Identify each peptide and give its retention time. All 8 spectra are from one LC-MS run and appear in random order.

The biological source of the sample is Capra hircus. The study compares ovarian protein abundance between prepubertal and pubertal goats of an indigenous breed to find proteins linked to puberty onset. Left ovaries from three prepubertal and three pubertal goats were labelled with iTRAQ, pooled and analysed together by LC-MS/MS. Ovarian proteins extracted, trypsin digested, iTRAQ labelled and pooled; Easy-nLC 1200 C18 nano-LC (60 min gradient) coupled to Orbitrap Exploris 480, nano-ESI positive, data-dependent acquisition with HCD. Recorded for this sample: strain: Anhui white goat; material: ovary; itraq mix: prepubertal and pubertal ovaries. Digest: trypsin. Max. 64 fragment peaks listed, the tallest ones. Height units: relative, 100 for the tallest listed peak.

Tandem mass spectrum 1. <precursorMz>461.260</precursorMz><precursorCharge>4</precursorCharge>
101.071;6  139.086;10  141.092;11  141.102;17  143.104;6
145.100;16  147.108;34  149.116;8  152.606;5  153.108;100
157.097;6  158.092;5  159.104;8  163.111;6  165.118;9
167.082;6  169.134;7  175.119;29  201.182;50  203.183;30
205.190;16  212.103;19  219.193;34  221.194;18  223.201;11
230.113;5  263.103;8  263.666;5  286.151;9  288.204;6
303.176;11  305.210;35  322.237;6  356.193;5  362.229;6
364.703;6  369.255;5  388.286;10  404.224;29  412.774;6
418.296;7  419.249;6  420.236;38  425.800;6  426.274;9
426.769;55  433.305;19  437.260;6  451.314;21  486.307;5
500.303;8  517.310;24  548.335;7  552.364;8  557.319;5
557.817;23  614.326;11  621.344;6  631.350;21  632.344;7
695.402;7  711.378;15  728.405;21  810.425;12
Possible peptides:
- [+304.2054]-N[+0.9840]K[+304.2054]FDPNLTQR | 98%
Explained peaks: Q immonium (101.071), y1-NH3 (158.092), y1 (175.119), y2-NH3 (286.151), y2 (303.176), whole tag (305.210), y6-NH3++ (356.193), y6++ (364.703), y3 (404.224), b1 (420.236), b2++ (426.769), b3++ (500.303), y4 (517.310), b4++ (557.817), y5-NH3 (614.326), y5 (631.350), int K[+304.2054]FD (695.402), y6-NH3 (711.378), y6 (728.405)
RT (min): 31.3

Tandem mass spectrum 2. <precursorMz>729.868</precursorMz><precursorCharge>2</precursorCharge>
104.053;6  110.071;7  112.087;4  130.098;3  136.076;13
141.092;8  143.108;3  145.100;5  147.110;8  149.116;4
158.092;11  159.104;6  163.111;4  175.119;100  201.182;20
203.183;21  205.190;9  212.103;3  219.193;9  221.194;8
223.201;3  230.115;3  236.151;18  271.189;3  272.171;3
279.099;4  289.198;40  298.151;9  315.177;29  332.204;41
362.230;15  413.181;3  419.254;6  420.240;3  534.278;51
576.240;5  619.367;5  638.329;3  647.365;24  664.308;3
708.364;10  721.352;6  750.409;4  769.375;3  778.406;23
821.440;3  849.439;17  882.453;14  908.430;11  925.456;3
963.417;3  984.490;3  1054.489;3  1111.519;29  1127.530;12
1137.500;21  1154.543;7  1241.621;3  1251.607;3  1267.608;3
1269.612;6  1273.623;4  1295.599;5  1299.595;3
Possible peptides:
- [+304.2054]-GGDLMAYDR[+0.9840]R | 90%
Explained peaks: M immonium (104.053), R-NH3 immonium (112.087), Y immonium (136.076), y1-NH3 (158.092), y1 (175.119), int YD (279.099), y2-NH3 (315.177), y2 (332.204), b1 (362.230), b2 (419.254), b3 (534.278), a4 (619.367), b4 (647.365), y5-NH3 (664.308), prec-NH3++ (721.352), a5 (750.409), b5 (778.406), b6 (849.439), y7-NH3 (908.430), y7 (925.456), b8 (1127.530)
RT (min): 32.8

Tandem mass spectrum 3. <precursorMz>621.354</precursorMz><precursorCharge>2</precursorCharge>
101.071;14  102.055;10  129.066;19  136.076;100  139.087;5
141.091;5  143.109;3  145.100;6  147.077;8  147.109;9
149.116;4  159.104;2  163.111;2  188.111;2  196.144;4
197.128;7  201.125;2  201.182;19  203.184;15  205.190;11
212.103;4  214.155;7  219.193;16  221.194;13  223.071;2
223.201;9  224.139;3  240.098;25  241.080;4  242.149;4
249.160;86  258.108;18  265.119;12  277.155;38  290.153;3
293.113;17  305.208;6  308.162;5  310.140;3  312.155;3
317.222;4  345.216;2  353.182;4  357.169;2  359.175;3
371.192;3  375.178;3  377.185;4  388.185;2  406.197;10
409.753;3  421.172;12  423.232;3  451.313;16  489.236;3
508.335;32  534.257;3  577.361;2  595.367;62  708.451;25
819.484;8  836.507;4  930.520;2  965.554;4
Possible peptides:
- LYEQLSGK[+304.2054] | 99%
Explained peaks: Q immonium (101.071), E immonium (102.055), Y immonium (136.076), int QL-CO (214.155), int EQ-H2O (240.098), int QL (242.149), a2 (249.160), int EQ (258.108), int YE-CO (265.119), b2 (277.155), int YE (293.113), whole tag (305.208), int EQL-H2O (353.182), int EQL (371.192), b3-H2O (388.185), b3 (406.197), y5-H2O++ (409.753), int YEQ (421.172), y1 (451.313), y2 (508.335), b4 (534.257), y3-H2O (577.361), y3 (595.367), y4 (708.451), y5-NH3 (819.484), y5 (836.507), y6 (965.554)
RT (min): 29.8

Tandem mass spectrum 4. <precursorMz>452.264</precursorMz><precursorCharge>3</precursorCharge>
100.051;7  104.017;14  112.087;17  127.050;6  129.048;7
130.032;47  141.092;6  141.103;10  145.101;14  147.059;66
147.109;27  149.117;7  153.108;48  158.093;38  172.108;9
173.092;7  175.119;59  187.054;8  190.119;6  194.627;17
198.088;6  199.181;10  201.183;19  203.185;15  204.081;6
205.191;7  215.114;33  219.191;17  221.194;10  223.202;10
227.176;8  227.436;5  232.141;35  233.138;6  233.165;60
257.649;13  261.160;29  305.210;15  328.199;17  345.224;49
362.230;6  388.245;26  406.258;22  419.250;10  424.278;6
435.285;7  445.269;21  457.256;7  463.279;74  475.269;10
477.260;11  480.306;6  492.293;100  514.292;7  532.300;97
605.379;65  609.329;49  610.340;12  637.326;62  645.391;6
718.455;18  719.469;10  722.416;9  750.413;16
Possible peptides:
- [+304.2054]-TGC[+71.0371]LLFLGR | 90%
Explained peaks: R-NH3 immonium (112.087), y1-NH3 (158.093), y1 (175.119), int LL-CO (199.181), y2-NH3 (215.114), int LL (227.176), y2 (232.141), int LF-CO (233.165), int LF (261.160), whole tag (305.210), y3-NH3 (328.199), y3 (345.224), b1 (406.258), a2 (435.285), b2-H2O (445.269), b2 (463.279), y8++ (475.269), y4 (492.293), y5 (605.379), a3 (609.329), b3 (637.326), y6 (718.455), a4 (722.416), b4 (750.413)
RT (min): 49.2

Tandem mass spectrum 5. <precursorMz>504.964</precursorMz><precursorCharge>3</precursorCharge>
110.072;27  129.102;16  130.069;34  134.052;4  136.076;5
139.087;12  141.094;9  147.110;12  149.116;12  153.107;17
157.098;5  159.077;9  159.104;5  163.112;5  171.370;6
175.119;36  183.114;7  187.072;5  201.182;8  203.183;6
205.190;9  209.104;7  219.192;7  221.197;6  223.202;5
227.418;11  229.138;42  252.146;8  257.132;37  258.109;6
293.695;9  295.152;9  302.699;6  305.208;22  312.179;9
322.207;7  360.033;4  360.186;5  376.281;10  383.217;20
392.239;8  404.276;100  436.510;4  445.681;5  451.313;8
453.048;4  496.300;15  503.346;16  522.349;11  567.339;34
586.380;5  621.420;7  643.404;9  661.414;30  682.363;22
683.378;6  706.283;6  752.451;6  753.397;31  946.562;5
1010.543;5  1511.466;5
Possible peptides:
- [+304.2054]-VVTGVAN[+0.9840]ALAHR | 99%
Explained peaks: H immonium (110.072), int GV-CO (129.102), int GV (157.098), int TG (159.077), y1 (175.119), int AN[+0.9840] (187.072), int AH (209.104), int AN[+0.9840]A (258.109), y2-NH3 (295.152), y2 (312.179), a1 (376.281), y3 (383.217), b1 (404.276), y4 (496.300), b2 (503.346), y5 (567.339), b3-H2O (586.380), b4-H2O (643.404), b4 (661.414), y6 (682.363), y7 (753.397), b7 (946.562), y10 (1010.543)
RT (min): 44.0

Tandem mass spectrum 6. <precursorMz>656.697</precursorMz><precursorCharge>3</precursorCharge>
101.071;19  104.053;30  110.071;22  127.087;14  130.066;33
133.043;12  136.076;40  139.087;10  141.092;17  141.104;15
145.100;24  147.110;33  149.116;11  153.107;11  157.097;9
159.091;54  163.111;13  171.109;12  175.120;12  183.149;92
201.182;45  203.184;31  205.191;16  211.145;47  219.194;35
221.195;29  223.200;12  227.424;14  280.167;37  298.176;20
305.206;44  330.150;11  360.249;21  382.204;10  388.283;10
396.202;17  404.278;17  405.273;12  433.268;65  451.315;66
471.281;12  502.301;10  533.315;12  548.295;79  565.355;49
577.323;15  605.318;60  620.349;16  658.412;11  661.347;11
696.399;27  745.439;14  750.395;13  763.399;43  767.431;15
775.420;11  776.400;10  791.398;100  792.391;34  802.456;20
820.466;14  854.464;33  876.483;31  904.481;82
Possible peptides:
- [+304.2054]-QN[+0.9840]GWLPISAMNK[+304.2054] | 99%
Explained peaks: Q immonium (101.071), M immonium (104.053), W immonium (159.091), int PIS (298.176), a1 (405.273), b1 (433.268), y1 (451.315), b2 (548.295), y2 (565.355), a3 (577.323), b3 (605.318), y3 (696.399), y4-NH3 (750.395), a4 (763.399), y4 (767.431), b4 (791.398), y5 (854.464), a5 (876.483), b5 (904.481)
RT (min): 48.2

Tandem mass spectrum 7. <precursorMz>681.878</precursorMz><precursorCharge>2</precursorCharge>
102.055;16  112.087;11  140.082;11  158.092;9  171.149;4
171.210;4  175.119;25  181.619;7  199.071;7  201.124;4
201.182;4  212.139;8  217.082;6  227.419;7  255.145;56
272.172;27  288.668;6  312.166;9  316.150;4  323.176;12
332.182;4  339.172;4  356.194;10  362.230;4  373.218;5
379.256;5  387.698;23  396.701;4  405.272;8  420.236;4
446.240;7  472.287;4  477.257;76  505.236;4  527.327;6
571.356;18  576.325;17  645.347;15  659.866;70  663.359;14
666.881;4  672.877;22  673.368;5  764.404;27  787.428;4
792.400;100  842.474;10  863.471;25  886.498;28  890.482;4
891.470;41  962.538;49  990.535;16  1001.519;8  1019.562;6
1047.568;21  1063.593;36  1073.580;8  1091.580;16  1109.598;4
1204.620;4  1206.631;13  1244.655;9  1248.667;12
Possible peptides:
- [+304.2054]-D[+57.0215]VSEVVTPR | 90%
Explained peaks: E immonium (102.055), R-NH3 immonium (112.087), y1-NH3 (158.092), y1 (175.119), int SE-H2O (199.071), int VT (201.124), int SE (217.082), y2-NH3 (255.145), y2 (272.172), int VSE (316.150), y3-NH3 (356.194), y3 (373.218), y4 (472.287), b1 (477.257), y5 (571.356), b2 (576.325), b3-H2O (645.347), b3 (663.359), prec-H2O++ (672.877), prec-NH3++ (673.368), a4 (764.404), y7 (787.428), b4 (792.400), a5 (863.471), y8 (886.498), b5 (891.470), a6 (962.538), b6 (990.535), a7 (1063.593), b7-H2O (1073.580), b7 (1091.580)
RT (min): 31.9

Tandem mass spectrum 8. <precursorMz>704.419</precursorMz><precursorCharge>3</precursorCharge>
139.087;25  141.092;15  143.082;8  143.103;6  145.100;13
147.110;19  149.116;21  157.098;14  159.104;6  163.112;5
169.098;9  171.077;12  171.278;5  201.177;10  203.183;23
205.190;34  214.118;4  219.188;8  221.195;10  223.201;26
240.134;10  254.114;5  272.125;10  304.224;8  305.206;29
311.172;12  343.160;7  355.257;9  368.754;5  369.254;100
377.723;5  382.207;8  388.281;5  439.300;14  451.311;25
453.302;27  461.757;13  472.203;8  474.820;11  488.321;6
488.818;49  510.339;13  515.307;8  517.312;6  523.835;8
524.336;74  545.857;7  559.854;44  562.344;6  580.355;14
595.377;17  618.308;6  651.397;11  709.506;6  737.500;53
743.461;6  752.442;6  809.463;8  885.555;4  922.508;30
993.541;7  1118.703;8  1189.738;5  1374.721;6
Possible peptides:
- [+304.2054]-K[+304.2054]PAAAAAP[+15.9949]GTAEK[+304.2054] | 90%
Explained peaks: int AA (143.082), int P[+15.9949]G (171.077), int AAA (214.118), int PAA (240.134), int AP[+15.9949]GT (343.160), b1++ (369.254), int PAAAA (382.207), y1 (451.311), b3++ (453.302), y6++ (461.757), b4++ (488.818), b5++ (524.336), b6++ (559.854), y2-H2O (562.344), y2 (580.355), b7++ (595.377), y3 (651.397), a1 (709.506), b1 (737.500), y4 (752.442), y5 (809.463), y6 (922.508), y7 (993.541), b6 (1118.703), b7 (1189.738), y12 (1374.721)
RT (min): 23.9